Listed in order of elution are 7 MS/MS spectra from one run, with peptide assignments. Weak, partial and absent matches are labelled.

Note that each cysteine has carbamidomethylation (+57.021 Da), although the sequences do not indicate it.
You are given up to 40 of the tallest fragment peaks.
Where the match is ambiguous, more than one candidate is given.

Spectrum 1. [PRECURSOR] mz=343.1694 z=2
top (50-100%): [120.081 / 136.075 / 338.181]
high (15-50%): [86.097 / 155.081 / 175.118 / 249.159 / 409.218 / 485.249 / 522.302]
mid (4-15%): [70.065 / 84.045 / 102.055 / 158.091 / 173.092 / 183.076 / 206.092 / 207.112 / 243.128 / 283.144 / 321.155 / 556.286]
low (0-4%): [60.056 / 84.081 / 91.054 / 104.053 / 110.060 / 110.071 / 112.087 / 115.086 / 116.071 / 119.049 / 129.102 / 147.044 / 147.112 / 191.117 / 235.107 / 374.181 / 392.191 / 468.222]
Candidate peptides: unknown

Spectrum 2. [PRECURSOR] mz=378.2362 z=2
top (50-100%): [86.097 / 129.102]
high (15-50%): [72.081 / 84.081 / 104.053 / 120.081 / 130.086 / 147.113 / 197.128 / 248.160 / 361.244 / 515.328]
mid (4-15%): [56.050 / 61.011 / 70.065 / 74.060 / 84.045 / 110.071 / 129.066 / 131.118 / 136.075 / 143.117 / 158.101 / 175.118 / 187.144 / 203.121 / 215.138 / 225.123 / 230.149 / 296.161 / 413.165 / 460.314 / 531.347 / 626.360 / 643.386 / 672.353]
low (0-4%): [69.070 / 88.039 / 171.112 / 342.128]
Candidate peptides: unassigned

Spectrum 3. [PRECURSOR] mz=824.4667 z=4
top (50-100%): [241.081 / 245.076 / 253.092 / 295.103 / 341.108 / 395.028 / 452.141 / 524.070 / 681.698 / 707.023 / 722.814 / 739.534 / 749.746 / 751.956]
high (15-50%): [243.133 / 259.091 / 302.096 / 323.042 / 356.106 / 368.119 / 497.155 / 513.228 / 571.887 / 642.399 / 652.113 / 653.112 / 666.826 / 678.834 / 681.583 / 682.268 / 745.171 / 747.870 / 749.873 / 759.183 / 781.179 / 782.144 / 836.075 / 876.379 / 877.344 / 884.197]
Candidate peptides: no reliable match

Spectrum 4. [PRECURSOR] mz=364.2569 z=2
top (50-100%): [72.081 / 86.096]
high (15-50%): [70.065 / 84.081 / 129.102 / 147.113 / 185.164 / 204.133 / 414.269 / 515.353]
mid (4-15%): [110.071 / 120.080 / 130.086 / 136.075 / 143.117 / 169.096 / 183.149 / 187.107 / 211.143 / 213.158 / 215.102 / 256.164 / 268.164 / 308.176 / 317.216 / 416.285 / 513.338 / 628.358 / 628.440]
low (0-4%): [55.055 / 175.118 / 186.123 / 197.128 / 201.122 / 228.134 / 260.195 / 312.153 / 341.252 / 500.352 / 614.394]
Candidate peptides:
* VLVVGLK [confident]
Chemical formula: C35H66N8O8
Backbone bonds with an ion: 6 of 6
Peak identities: 72.081 V immonium | 84.081 K-NH3 immonium | 86.096 L/I immonium | 129.102 y1-H2O | 130.086 y1-NH3 | 147.113 y1 | 185.164 a2 | 213.158 b2 | 256.164 internal VVG | 260.195 y2 | 317.216 y3 | 416.285 y4 | 515.353 y5 | 628.440 y6

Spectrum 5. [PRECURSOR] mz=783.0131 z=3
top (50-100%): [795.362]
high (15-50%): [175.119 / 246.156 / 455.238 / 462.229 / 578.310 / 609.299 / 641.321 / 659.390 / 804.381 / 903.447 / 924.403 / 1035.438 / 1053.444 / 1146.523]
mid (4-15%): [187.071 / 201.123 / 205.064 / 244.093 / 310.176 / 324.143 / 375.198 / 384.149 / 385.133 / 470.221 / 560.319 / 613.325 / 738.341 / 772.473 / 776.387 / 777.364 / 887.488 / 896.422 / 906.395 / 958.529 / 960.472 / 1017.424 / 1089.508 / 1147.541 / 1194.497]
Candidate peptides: unidentified
Part of the spectrum fits: AFVHWYVGEGM(+15.99)EEGEFSEAR (3+, m/z 782.68): 175.119 y1 | 246.156 y2 | 375.198 y3 | 455.238 b4 | 462.229 y4 | 609.299 y5 | 641.321 b5 | 738.341 y6 | 795.362 y7 | 804.381 b6 | 903.447 b7 | 924.403 y8 | 960.472 b8 | 1053.444 y9 | 1089.508 b9

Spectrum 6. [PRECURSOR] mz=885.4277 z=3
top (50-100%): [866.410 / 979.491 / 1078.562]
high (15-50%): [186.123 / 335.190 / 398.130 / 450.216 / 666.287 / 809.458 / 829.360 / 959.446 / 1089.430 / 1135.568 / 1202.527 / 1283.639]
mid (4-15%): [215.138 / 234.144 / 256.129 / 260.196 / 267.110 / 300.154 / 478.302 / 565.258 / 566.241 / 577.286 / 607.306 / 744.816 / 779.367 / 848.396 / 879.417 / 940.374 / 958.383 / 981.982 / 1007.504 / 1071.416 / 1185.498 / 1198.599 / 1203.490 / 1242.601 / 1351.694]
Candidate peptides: no confident match

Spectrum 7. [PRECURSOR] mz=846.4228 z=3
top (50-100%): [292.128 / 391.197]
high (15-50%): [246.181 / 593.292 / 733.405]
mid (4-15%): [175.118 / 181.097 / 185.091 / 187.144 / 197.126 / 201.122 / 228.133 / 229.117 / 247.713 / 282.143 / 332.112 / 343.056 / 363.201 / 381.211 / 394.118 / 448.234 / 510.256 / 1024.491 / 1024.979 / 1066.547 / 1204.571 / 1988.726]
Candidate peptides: unknown

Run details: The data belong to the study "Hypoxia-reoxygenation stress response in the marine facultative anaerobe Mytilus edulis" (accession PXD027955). The material is from Mytilus edulis. The sample: material: digestive gland mitochondria; extract: phosphoprotein enrichment; treatment: normoxic control. Protein digestion was performed with trypsin. Data were collected on Q Exactive.